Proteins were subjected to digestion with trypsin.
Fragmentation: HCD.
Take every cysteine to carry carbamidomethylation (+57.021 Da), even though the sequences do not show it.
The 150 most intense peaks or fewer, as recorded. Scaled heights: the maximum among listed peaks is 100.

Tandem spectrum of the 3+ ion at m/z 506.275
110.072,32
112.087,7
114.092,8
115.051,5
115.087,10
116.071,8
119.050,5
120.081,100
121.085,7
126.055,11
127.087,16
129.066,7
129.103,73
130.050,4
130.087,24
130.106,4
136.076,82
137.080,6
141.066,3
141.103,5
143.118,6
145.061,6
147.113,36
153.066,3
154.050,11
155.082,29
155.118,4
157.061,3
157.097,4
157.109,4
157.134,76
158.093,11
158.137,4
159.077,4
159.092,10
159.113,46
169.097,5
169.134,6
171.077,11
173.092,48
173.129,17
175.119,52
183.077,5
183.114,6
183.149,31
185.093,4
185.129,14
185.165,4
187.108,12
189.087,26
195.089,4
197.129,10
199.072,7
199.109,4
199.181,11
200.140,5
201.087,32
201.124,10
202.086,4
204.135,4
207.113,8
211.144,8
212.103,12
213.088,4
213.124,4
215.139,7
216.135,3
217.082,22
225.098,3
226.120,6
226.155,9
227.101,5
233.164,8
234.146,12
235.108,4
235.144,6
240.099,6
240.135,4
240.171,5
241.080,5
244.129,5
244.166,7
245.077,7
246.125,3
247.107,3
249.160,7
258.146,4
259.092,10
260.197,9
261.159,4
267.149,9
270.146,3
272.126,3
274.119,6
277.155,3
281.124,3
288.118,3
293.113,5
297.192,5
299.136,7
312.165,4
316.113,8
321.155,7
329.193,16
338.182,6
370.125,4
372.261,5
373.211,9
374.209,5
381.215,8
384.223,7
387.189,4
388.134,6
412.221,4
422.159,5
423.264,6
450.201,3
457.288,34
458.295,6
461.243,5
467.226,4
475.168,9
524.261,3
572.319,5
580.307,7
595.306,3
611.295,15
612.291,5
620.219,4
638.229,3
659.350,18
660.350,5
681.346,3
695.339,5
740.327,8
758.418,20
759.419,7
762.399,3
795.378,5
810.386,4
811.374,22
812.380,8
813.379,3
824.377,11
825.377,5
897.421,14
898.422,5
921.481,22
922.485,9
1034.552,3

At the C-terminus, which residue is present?
Arginine, i.e. R.

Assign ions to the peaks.
y(1) +R	175.119
y(3) +PG	329.193
y(4) +K	457.288
y(5) +D	572.319
y(6) +S	659.350
y(7) +V	758.418
y(8) +Y	921.481
y(8)++	461.243
b(2) +AI	185.129
y(1)-H2O	157.109
y(1)-NH3	158.093
y(3)-NH3	312.165
a(2)	157.134
a(3)	244.166
GGP internal	212.103
ISG-H2O internal	240.135
ISG internal	258.146
SGGP internal	299.136
PIY internal	374.209
immonium R-NH3	112.087
immonium Y	136.076
immonium Y 13C	137.080
a(2) 13C	158.137
y(4) 13C	458.295
y(6) 13C	660.350
y(7) 13C	759.419
y(8) 13C	922.485

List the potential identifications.
AISGGPIYVSDKPGR
Chance of being right: 99%
Alternatives: none found

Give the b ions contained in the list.
b2.

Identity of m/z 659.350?
m/z 659.350 is y(6): the last 6 residues (SDKPGR), charge 1+.

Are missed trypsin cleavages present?
No, none.

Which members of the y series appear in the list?
y1, y3, y4, y5, y6, y7 and y8.